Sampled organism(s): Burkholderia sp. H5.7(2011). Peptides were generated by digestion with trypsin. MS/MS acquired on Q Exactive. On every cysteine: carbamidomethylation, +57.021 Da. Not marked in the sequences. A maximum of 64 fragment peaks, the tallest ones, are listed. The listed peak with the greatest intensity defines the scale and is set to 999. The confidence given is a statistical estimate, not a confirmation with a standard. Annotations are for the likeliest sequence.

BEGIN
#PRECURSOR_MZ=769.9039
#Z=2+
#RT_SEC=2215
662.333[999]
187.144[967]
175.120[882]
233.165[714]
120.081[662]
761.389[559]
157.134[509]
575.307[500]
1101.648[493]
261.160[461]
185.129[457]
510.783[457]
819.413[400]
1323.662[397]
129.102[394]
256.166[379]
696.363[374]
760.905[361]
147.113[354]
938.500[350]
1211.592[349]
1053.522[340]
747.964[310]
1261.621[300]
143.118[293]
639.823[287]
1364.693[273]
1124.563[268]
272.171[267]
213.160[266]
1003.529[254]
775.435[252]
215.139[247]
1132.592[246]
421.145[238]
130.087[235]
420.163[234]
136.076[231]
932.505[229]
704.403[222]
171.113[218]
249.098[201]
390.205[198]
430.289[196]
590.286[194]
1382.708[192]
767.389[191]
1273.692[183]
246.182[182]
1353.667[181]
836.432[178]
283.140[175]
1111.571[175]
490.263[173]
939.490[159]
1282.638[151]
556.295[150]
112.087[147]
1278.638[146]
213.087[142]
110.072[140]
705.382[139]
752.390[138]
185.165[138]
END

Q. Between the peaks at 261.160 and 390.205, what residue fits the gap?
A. The spacing comes out at 129.045. That corresponds to glutamate (E), residue mass 129.043.

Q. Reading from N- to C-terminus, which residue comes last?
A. R, arginine.

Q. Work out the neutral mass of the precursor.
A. Neutral mass = 2 × (m/z − 1.00728) = 1537.793 Da.

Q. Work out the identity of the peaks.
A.
ion	m/z
y1	175.120
y3	430.289
y6	836.432
y8^2	510.783
y9^2	575.307
y10	1278.638
y10^2	639.823
y11^2	696.363
b2	261.160
b3	390.205
b5	590.286
b11	1364.693
y6-17	819.413
y7-17	932.505
y8-17	1003.529
y9-17	1132.592
y10-17	1261.621
a2	233.165
precursor-18^2	760.905
precursor-17^2	761.389
internal-AI-28	157.134
internal-AI	185.129
immonium R-17	112.087
immonium F	120.081
immonium Y	136.076

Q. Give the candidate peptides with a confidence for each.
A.
#1 FLEEAINYEVRR	99%

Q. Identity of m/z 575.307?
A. The ion y9^2 gives the peak at m/z 575.307; it corresponds to the last 9 residues (EAINYEVRR), charge 2+.

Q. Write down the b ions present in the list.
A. b2, b3, b5 and b11.

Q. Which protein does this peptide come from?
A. Aspartyl/glutamyl-tRNA(Asn/Gln) amidotransferase subunit B (gatB, A0AAQ0JHR9, Burkholderia cepacia), residues 231 to 242 (shared; other genes: 1).